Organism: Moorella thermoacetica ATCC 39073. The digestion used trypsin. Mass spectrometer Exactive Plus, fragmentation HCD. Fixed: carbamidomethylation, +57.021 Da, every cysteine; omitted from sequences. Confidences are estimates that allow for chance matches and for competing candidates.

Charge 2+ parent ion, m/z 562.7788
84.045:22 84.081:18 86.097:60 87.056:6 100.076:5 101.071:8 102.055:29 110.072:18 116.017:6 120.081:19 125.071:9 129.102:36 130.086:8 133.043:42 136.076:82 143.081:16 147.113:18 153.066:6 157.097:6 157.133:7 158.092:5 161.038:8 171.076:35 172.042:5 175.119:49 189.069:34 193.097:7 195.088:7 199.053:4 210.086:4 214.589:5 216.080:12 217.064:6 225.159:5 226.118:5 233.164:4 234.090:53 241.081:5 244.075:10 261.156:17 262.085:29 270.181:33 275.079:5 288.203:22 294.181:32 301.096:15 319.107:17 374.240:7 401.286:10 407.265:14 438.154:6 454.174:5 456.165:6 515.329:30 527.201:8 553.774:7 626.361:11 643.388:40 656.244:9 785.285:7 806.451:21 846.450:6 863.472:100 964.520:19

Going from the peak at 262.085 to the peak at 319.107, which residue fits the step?
Delta = 57.022; match: glycine (G) (residue mass 57.021).

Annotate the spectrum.
y1 = 175.119, y2 = 288.203, y3 = 401.286, y4 = 515.329, y5 = 643.388, y6 = 806.451, y7 = 863.472, y8 = 964.520, b2 = 262.085, b3 = 319.107, y1-NH3 = 158.092, y5-NH3 = 626.361, y7-NH3 = 846.450, b2-H2O = 244.075, b3-H2O = 301.096, a1 = 133.043, a2 = 234.090, parent-H2O 2+ = 553.774, immonium Q-NH3 = 84.045, immonium L/I = 86.097, immonium N = 87.056, immonium Q = 101.071, immonium Y = 136.076

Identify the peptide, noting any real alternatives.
{"CTGYQNILR": "very strong, 99%"}

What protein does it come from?
(2Fe-2S)-binding protein (Moth_1958, Q2RH33), residues 137 to 145; number of other genes with the same peptide: 1.

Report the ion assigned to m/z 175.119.
The peak at m/z 175.119 comes from y1, that is, the last residue (R), charge 1+.